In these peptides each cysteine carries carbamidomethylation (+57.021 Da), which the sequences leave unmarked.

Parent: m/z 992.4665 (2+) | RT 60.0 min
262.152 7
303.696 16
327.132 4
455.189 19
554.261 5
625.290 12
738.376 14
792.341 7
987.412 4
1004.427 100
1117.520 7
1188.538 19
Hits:
1. ENKQNNFEDETFLDIK | 0.60
2. anything else | 0.40
Explained peaks: [(1004.427, "b(8)"), (987.412, "b(8)-NH3")]

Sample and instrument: The specimen is from Streptococcus mutans serotype C. The sample: material: cytoplasmic membrane; medium: Terleckyj defined medium; genotype: sfp deletion. Enzyme used for proteolysis: trypsin. Instrument: Q Exactive HF.